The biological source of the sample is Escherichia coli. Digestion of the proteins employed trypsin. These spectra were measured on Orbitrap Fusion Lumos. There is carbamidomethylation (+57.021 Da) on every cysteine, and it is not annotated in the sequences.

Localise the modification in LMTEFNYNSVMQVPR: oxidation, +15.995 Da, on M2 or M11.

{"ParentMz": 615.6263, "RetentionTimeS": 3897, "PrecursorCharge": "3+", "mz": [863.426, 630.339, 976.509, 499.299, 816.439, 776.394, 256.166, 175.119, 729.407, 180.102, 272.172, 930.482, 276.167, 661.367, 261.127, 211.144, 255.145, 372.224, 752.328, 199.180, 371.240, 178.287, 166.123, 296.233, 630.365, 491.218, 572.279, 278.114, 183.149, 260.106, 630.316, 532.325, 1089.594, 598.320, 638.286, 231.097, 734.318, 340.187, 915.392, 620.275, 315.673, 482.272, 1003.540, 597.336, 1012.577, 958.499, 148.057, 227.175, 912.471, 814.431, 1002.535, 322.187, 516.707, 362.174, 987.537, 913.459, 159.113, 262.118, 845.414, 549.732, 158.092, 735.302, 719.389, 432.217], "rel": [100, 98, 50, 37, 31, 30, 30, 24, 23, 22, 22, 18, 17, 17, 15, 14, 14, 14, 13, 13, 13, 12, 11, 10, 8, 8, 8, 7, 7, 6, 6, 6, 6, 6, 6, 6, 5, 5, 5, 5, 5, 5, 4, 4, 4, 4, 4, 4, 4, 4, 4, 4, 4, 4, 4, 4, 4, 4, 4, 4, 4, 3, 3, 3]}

The assignment to M2 agrees with y5 at 630.339, y6 at 729.407 and y7 at 816.439, while the assignment to M11 does not. The peptide is LM(ox)TEFNYNSVMQVPR, with the modification on M2.

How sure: secure
Fragment ions: 630.339 -> y5, 499.299 -> y4, 816.439 -> y7, 175.119 -> y1, 729.407 -> y6, 272.172 -> y2, 930.482 -> y8, 261.127 -> b2, 255.145 -> y2-NH3, 752.328 -> b6, 371.240 -> y3, 491.218 -> b4, 278.114 -> int NY, 260.106 -> int MQ, 638.286 -> b5, 231.097 -> int TE, 734.318 -> b6-H2O, 915.392 -> b7, 620.275 -> b5-H2O, 315.673 -> y5²⁺, 482.272 -> y4-NH3, 912.471 -> y8-H2O, 362.174 -> b3, 913.459 -> y8-NH3, 262.118 -> int FN, 158.092 -> y1-NH3, 735.302 -> b6-NH3